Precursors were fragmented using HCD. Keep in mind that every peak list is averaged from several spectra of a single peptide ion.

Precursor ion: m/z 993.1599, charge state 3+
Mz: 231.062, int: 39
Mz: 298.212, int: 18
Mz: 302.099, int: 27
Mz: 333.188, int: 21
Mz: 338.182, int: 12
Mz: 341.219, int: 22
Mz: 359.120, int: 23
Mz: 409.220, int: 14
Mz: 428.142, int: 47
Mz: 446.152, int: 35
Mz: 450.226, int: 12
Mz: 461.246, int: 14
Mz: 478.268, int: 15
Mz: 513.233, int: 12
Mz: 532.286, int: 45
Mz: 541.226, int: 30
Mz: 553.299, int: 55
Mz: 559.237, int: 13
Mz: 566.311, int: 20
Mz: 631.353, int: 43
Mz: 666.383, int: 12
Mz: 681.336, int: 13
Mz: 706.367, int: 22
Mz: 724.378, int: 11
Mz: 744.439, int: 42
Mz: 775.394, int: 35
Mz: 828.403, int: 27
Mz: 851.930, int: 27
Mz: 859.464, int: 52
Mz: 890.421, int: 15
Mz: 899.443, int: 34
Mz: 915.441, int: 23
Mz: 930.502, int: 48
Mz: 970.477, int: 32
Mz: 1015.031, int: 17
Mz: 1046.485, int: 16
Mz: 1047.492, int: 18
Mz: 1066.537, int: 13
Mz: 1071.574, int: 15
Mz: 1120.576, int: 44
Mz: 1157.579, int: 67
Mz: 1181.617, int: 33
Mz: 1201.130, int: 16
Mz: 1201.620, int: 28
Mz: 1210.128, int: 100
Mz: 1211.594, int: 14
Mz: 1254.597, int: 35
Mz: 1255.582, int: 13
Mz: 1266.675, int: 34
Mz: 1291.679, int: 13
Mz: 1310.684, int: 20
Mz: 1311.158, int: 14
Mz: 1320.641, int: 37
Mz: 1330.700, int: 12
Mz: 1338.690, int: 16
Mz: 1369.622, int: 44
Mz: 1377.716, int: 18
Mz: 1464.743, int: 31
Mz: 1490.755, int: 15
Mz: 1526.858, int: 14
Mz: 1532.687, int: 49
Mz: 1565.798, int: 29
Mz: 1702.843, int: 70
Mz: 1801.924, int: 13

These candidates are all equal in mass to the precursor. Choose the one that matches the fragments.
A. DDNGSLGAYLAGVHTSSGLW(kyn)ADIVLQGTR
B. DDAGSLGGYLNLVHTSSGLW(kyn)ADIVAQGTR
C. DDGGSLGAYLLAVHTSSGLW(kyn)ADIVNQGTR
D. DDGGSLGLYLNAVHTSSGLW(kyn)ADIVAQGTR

B. Matched b and y ions: 3 for A, 25 for B, 6 for C and 15 for D.

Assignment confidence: 99%
Annotation: 333.188: y3; 461.246: y4; 532.286: y5; 631.353: y6; 744.439: y7; 859.464: y8; 930.502: y9; 1120.576: y10; 1377.716: y13; 1464.743: y14; 1565.798: y15; 1702.843: y16; 851.930: y16(2+); 1801.924: y17; 1015.031: y19(2+); 1071.574: y20(2+); 1181.617: y22(2+); 1210.128: y23(2+); 1266.675: y24(2+); 1338.690: y26(2+); 231.062: b2; 302.099: b3; 359.120: b4; 446.152: b5; 559.237: b6; 1201.620: y23-17(2+); 428.142: b5-18; 541.226: b6-18; 338.182: internal-VHT; 341.219: internal-LNL